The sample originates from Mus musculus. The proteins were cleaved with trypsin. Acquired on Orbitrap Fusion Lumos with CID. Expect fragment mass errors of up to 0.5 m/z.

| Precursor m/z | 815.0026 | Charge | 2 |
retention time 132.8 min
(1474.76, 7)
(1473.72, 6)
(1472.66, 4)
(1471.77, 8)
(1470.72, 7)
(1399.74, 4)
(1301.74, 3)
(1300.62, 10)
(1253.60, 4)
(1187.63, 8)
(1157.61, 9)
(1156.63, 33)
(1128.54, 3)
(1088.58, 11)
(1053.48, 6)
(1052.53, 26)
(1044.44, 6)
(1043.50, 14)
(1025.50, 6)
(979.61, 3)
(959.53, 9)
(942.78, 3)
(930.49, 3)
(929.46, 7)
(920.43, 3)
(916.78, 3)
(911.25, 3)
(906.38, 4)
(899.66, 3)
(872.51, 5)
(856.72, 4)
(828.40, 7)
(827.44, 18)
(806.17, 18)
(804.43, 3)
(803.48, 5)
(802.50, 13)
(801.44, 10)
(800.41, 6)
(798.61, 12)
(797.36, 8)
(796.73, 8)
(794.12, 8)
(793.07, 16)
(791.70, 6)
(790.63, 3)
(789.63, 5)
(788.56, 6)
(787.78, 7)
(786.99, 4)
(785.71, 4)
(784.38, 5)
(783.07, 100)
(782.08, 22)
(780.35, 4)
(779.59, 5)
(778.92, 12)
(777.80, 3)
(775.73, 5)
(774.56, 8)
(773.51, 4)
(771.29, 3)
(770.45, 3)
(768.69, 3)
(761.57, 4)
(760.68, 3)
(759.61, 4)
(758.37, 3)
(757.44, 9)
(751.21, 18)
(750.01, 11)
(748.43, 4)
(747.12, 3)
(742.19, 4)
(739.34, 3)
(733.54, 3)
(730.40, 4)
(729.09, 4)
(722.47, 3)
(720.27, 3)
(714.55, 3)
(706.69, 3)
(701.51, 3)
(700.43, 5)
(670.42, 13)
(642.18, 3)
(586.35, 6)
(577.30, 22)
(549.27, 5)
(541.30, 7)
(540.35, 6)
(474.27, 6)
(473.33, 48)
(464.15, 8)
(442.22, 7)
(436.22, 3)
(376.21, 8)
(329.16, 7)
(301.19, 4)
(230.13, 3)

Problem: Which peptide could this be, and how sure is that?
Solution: (tmt)-VIVESATNIPK(tmt)
Match confidence: secure
Not ruled out: none found

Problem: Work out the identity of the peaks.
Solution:
376.21 y1
473.33 y2
586.35 y3
700.43 y4
801.44 y5
872.51 y6
959.53 y7
1088.58 y8
1187.63 y9
1300.62 y10
329.16 b1
442.22 b2
541.30 b3
670.42 b4
757.44 b5
929.46 b7
1043.50 b8
1156.63 b9
1253.60 b10
739.34 b5-H2O
1025.50 b8-H2O
301.19 a1
806.17 precursor-H2O++
474.27 y2 M+1
701.51 y4 M+1
758.37 b5 M+1
930.49 b7 M+1
1044.44 b8 M+1
1157.61 b9 M+1
1301.74 y10 M+1

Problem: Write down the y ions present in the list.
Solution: y1, y2, y3, y4, y5, y6, y7, y8, y9 and y10.

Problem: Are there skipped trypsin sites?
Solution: Zero missed sites.